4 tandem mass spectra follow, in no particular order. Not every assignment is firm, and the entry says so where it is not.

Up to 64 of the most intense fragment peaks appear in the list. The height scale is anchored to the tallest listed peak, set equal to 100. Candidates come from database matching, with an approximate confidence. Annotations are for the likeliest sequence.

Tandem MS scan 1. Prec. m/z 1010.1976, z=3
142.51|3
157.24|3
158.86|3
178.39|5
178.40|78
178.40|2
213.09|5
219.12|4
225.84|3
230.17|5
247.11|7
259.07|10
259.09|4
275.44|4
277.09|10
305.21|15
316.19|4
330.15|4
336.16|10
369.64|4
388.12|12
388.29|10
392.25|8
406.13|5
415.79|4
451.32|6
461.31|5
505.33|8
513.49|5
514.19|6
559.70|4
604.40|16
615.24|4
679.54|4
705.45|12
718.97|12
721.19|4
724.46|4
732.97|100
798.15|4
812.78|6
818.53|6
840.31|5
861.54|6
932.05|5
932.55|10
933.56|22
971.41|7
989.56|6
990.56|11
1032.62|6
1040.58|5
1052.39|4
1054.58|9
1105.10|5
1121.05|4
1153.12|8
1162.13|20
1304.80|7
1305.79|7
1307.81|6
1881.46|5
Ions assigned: 305.21 -> intact tag, 336.16 -> y3, 388.12 -> int. EEM[+15.9949]-H2O, 392.25 -> b1, 406.13 -> int. EEM[+15.9949], 505.33 -> b2, 514.19 -> int. PWDD, 604.40 -> b3, 705.45 -> b4, 732.97 -> b8²⁺, 818.53 -> b5, 932.05 -> b11²⁺, 932.55 -> b11²⁺ M+1, 933.56 -> b6, 989.56 -> b12²⁺, 1032.62 -> b7, 1153.12 -> b15-NH3²⁺
Proposed peptides:
- [+304.2071]-SIVTLDVK[+304.2071]PWDDETNLEEM[+15.9949]VA: very high
Chemical formula: C121[13C]14H216N26[15N]4O45S
Calculated monoisotopic mass: 3027.5608 Da
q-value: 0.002
Order taken from the database: P9-D11, E13-E18, M19-A21

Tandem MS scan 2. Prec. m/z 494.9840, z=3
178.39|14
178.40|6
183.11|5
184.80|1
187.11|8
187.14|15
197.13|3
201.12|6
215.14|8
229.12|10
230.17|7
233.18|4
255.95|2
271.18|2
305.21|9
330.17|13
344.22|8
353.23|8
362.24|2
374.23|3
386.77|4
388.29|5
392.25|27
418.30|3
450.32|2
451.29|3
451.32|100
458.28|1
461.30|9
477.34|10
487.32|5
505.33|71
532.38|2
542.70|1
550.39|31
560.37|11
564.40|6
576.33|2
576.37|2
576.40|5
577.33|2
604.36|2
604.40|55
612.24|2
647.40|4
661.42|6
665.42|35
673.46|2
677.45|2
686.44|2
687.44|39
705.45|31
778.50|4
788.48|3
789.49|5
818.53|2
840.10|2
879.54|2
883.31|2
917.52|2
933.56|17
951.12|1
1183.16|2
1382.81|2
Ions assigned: 183.11 -> int. VT-H2O, 187.14 -> int. TL-CO, 197.13 -> int. TL-H2O, 201.12 -> int. VT, 215.14 -> int. TL, 229.12 -> int. LD, 305.21 -> intact tag, 330.17 -> int. TLD, 392.25 -> b1, 451.32 -> y1, 477.34 -> a2, 487.32 -> b2-H2O, 505.33 -> b2, 532.38 -> y2-H2O, 550.39 -> y2, 576.40 -> a3, 604.40 -> b3, 647.40 -> y3-H2O, 665.42 -> y3, 677.45 -> a4, 687.44 -> b4-H2O, 705.45 -> b4, 778.50 -> y4, 818.53 -> b5, 879.54 -> y5, 933.56 -> b6
Proposed peptides:
- [+304.2071]-SIVTLDVK[+304.2071]: very high
Chemical formula: C55[13C]14H121N11[15N]4O19
Calculated monoisotopic mass: 1481.9314 Da
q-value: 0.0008
Order taken from the database: none

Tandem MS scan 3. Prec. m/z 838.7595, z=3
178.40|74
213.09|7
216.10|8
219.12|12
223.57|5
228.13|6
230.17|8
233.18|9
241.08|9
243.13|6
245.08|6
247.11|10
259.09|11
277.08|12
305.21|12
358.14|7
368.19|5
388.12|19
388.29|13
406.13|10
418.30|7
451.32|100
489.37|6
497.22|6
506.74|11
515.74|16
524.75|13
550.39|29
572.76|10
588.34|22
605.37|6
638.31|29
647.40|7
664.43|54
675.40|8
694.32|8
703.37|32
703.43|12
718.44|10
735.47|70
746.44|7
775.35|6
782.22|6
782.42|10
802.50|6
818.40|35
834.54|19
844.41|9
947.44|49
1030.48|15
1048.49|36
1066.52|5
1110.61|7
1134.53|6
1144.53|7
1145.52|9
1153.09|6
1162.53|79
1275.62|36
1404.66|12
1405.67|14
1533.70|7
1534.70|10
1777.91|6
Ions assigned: 216.10 -> int. TN, 219.12 -> int. M[+15.9949]V-CO, 228.13 -> int. NL, 241.08 -> int. EE-H2O, 243.13 -> int. LE, 245.08 -> int. DE, 247.11 -> int. M[+15.9949]V, 259.09 -> int. EE, 277.08 -> int. EM[+15.9949], 305.21 -> intact tag, 388.12 -> int. EEM[+15.9949]-H2O, 406.13 -> int. EEM[+15.9949], 451.32 -> y1, 550.39 -> y2, 588.34 -> b2, 647.40 -> y3-NH3, 664.43 -> y3, 703.37 -> b3, 718.44 -> y4-NH3, 735.47 -> y4, 818.40 -> b4, 834.54 -> y5, 947.44 -> b5, 1030.48 -> b6-H2O, 1048.49 -> b6, 1110.61 -> y7, 1134.53 -> a7, 1144.53 -> b7-H2O, 1162.53 -> b7, 1275.62 -> b8, 1404.66 -> b9, 1405.67 -> b9 M+1, 1533.70 -> b10, 1534.70 -> b10 M+1
Proposed peptides:
- [+304.2071]-PWDDETNLEEM[+15.9949]VANVK[+304.2071]: very high
Chemical formula: C97[13C]14H174N22[15N]4O37S
Calculated monoisotopic mass: 2513.2605 Da
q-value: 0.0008
Order taken from the database: P1-W2

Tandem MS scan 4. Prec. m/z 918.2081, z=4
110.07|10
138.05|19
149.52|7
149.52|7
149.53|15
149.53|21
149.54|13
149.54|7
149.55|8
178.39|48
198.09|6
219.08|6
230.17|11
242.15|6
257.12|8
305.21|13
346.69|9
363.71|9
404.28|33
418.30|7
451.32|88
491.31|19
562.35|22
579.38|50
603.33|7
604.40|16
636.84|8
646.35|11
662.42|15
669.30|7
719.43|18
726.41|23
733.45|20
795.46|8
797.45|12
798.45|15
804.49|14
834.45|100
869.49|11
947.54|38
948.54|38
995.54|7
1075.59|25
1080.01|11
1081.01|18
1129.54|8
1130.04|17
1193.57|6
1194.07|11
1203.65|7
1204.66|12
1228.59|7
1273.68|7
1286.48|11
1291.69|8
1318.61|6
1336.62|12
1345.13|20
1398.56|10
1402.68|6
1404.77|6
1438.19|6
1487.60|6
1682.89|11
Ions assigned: 110.07 -> imm. H, 219.08 -> int. AM[+15.9949], 242.15 -> int. LQ, 305.21 -> intact tag, 363.71 -> y3²⁺, 404.28 -> b1, 451.32 -> y1, 491.31 -> b2, 562.35 -> y2-NH3, 579.38 -> y2, 604.40 -> b3, 662.42 -> y3-CH4SO, 719.43 -> b4, 726.41 -> y3, 733.45 -> y4-CH4SO, 797.45 -> y4, 804.49 -> y5-CH4SO, 834.45 -> b5, 947.54 -> b6, 948.54 -> b6 M+1, 1075.59 -> b7, 1080.01 -> b16²⁺, 1129.54 -> b17²⁺, 1130.04 -> b17²⁺ M+1, 1193.57 -> b18²⁺, 1194.07 -> b18²⁺ M+1, 1336.62 -> b21-NH3²⁺, 1345.13 -> b21²⁺
Proposed peptides:
- [+304.2071]-VSLDDLQQ[+0.9840]SIEEDEDHVQSTDIAAM[+15.9949]QK[+304.2071]: low
- [+304.2071]-VSLDDLQQSIEEDEDHVQSTDIAAM[+15.9949]QK[+304.2071] selected as M+1: low
The 1 Da shift has two readings: isotope or deamidation.

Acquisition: organism=Saccharomyces cerevisiae. The protein sample was treated with trypsin for digestion. Ion dissociation was performed by HCD.